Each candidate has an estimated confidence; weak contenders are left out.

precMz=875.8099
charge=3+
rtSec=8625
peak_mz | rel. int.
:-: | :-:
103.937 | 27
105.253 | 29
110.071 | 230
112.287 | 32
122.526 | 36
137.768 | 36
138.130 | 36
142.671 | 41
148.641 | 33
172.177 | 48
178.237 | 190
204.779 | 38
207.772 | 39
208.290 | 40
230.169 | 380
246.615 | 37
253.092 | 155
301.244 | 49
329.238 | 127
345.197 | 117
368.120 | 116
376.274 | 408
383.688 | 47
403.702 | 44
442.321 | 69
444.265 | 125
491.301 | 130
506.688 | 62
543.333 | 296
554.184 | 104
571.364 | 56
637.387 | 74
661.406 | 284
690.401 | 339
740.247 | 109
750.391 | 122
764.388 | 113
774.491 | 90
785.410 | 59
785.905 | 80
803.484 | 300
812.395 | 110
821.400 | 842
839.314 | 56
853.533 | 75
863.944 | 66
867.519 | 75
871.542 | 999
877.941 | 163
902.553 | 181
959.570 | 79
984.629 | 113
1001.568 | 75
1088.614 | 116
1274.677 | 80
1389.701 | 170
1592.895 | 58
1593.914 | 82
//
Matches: {"(+229.16)-DVVFIVGEGEDHDIPIGIDK(+229.16)": "secure"}
Modifications: a TMT 6/10/11-plex tag on the N-terminus and a TMT 6/10/11-plex tag on K20
Chemical formula: C113[13C]8H191N25[15N]2O37
Monoisotopic mass: 2624.4103 Da
Precursor mass error: -0.9 ppm
Share of listed intensity explained: 73%
Bond coverage: 16 of 19
Source protein: peptidylprolyl isomerase (FKBP5, A0ABI7ZQD1)
Residues whose order the peaks leave open: G9-E10, H12-D13, G17-I18
Ions assigned:
  110.071 immonium H
  230.169 whole tag
  253.092 int(DH)
  345.197 b1
  368.120 int(DHD)
  376.274 y1
  444.265 b2
  491.301 y2
  543.333 b3
  661.406 y4
  690.401 b4
  774.491 y5
  803.484 b5
  812.395 b13-H2O++
  821.400 b13++
  853.533 y6-H2O
  871.542 y6
  877.941 b14++
  902.553 b6
  959.570 b7
  984.629 y7
  1088.614 b8
  1274.677 b10
  1389.701 b11

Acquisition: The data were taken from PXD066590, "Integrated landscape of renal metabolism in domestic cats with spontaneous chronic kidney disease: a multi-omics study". The sample was prepared from Felis catus. Experimental condition: material: kidney cortex. The proteins underwent trypsin digestion. For these measurements the instrument was Orbitrap Fusion Lumos.